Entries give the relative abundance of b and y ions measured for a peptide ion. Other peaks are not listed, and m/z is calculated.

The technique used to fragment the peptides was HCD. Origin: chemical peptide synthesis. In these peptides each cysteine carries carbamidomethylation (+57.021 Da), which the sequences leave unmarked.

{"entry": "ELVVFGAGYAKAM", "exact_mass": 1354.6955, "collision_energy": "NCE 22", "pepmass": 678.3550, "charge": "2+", "ms2": {"150.058": [20, "y1"], "221.095": [32, "y2"], "243.134": [55, "b2"], "342.202": [73, "b3"], "349.190": [17, "y3"], "420.228": [17, "y4"], "441.271": [37, "b4"], "458.223": [6, "y9²⁺"], "507.758": [8, "y10²⁺"], "557.292": [13, "y11²⁺"], "568.311": [8, "b11²⁺"], "583.291": [10, "y5"], "588.339": [22, "b5"], "603.830": [24, "b12²⁺"], "613.834": [1, "y12²⁺"], "640.312": [37, "y6"], "645.361": [7, "b6"], "711.349": [16, "y7"], "716.398": [11, "b7"], "768.371": [82, "y8"], "773.419": [5, "b8"], "915.439": [100, "y9"], "936.483": [9, "b9"], "1007.520": [14, "b10"], "1014.508": [61, "y10"], "1113.576": [23, "y11"], "1135.615": [11, "b11"], "1206.652": [13, "b12"]}}

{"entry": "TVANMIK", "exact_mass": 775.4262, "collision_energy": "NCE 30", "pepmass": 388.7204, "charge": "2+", "ms2": {"147.113": [24, "y1"], "201.123": [26, "b2"], "260.197": [21, "y2"], "391.237": [10, "y3"], "505.280": [9, "y4"], "576.317": [100, "y5"], "675.386": [13, "y6"]}}

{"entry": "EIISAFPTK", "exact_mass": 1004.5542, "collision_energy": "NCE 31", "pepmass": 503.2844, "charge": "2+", "ms2": {"147.113": [13, "y1"], "243.134": [26, "b2"], "248.160": [7, "y2"], "345.213": [78, "y3"], "356.218": [1, "b3"], "382.221": [4, "y7²⁺"], "492.282": [28, "y4"], "563.319": [25, "y5"], "650.351": [100, "y6"], "763.435": [54, "y7"]}}

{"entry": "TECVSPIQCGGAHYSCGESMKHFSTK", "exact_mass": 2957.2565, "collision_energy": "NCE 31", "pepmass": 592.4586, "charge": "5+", "ms2": {"147.113": [26, "y1"], "231.098": [19, "b2"], "248.160": [15, "y2"], "310.164": [4, "y5²⁺"], "335.193": [21, "y3"], "374.211": [4, "y6²⁺"], "391.128": [23, "b3"], "482.261": [21, "y4"], "483.247": [21, "y8²⁺"], "490.197": [17, "b4"], "566.917": [11, "y14³⁺"], "576.279": [11, "y10²⁺"], "577.229": [55, "b5"], "609.603": [9, "y16³⁺"], "619.320": [30, "y5"], "628.610": [55, "y17³⁺"], "674.281": [53, "b6"], "681.954": [100, "y18³⁺"], "699.811": [17, "y12²⁺"], "724.640": [17, "y19³⁺"], "747.415": [17, "y6"], "762.335": [6, "y20³⁺"], "781.342": [19, "y13²⁺"], "787.365": [19, "b7"], "794.686": [15, "y21³⁺"], "849.872": [17, "y14²⁺"], "878.455": [9, "y7"], "885.390": [9, "y15²⁺"], "913.901": [4, "y16²⁺"], "965.487": [13, "y8"], "1022.427": [11, "y18²⁺"], "1151.551": [4, "y10"], "1398.614": [2, "y12"]}}

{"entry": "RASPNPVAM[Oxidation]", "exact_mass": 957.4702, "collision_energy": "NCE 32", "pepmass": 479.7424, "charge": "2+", "ms2": {"166.053": [43, "y1"], "237.090": [48, "y2"], "263.640": [7, "b5²⁺"], "312.167": [6, "b6²⁺"], "315.178": [5, "b3"], "433.212": [6, "y4"], "526.273": [100, "b5"], "623.326": [4, "b6"], "722.394": [32, "b7"], "793.432": [17, "b8"]}}

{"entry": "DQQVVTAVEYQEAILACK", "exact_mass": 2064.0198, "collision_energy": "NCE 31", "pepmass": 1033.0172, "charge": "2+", "ms2": {"147.113": [9, "y1"], "244.093": [53, "b2"], "307.143": [29, "y2"], "372.151": [100, "b3"], "378.181": [26, "y3"], "471.220": [65, "b4"], "491.265": [41, "y4"], "570.288": [10, "b5"], "604.349": [17, "y5"], "671.336": [6, "b6"], "675.386": [12, "y6"], "742.373": [10, "b7"], "804.428": [11, "y7"], "841.441": [4, "b8"], "932.487": [10, "y8"], "970.484": [6, "b9"], "1095.550": [18, "y9"], "1224.593": [28, "y10"], "1323.661": [28, "y11"], "1394.698": [17, "y12"], "1495.746": [35, "y13"], "1594.815": [25, "y14"], "1693.883": [7, "y15"]}}

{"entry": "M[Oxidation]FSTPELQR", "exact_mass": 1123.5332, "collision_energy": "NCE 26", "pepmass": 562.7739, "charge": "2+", "ms2": {"175.119": [4, "y1"], "295.111": [64, "b2"], "303.178": [7, "y2"], "321.682": [10, "y5²⁺"], "382.143": [16, "b3"], "416.262": [6, "y3"], "483.191": [6, "b4"], "642.357": [100, "y5"], "743.405": [42, "y6"], "830.437": [96, "y7"], "977.505": [12, "y8"]}}

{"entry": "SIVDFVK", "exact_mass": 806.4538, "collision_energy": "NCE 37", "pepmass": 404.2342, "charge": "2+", "ms2": {"147.113": [100, "y1"], "201.123": [32, "b2"], "246.181": [69, "y2"], "393.250": [45, "y3"], "508.277": [32, "y4"], "607.345": [43, "y5"]}}

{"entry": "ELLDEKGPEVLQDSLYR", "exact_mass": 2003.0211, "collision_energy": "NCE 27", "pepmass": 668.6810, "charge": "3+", "ms2": {"175.119": [6, "y1"], "243.134": [23, "b2"], "338.182": [9, "y2"], "356.218": [1, "b3"], "391.196": [11, "y6²⁺"], "447.738": [15, "y7²⁺"], "451.266": [5, "y3"], "506.253": [4, "b9²⁺"], "538.298": [30, "y4"], "555.787": [4, "b10²⁺"], "612.330": [1, "b11²⁺"], "638.830": [3, "y11²⁺"], "653.325": [68, "y5"], "702.878": [15, "y12²⁺"], "767.399": [27, "y13²⁺"], "781.384": [93, "y6"], "785.404": [1, "b7"], "824.912": [55, "y14²⁺"], "881.455": [100, "y15²⁺"], "882.457": [4, "b8"], "894.468": [39, "y7"], "937.997": [3, "y16²⁺"], "1011.499": [9, "b9"], "1110.568": [12, "b10"], "1122.579": [1, "y9"], "1219.632": [6, "y10"], "1223.652": [3, "b11"], "1276.653": [14, "y11"]}}

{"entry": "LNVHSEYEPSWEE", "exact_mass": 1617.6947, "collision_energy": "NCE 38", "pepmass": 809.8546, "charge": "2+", "ms2": {"148.060": [48, "y1"], "228.134": [43, "b2"], "277.103": [23, "y2"], "327.203": [13, "b3"], "463.182": [11, "y3"], "464.262": [87, "b4"], "535.251": [3, "b9²⁺"], "551.294": [57, "b5"], "647.267": [25, "y5"], "680.336": [79, "b6"], "843.400": [66, "b7"], "972.442": [100, "b8"], "1069.495": [7, "b9"], "1156.527": [15, "b10"]}}

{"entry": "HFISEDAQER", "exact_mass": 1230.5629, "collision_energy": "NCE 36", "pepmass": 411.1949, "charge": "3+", "ms2": {"175.119": [65, "y1"], "285.135": [100, "b2"], "304.162": [38, "y2"], "398.219": [22, "b3"], "432.220": [47, "y3"], "485.251": [14, "b4"], "503.257": [35, "y4"], "618.284": [25, "y5"], "729.320": [11, "b6"]}}

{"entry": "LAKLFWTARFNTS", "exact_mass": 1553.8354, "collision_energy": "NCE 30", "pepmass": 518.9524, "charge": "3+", "ms2": {"106.050": [95, "y1"], "185.128": [45, "b2"], "207.098": [39, "y2"], "313.223": [31, "b3"], "380.231": [18, "b6²⁺"], "426.307": [54, "b4"], "430.755": [10, "b7²⁺"], "544.324": [28, "b9²⁺"], "573.376": [47, "b5"], "617.858": [15, "b10²⁺"], "624.310": [32, "y5"], "674.880": [67, "b11²⁺"], "685.864": [15, "y11²⁺"], "695.347": [90, "y6"], "721.383": [25, "y12²⁺"], "725.404": [19, "b12²⁺"], "759.455": [19, "b6"], "796.395": [100, "y7"], "982.474": [24, "y8"], "1242.627": [10, "y10"]}}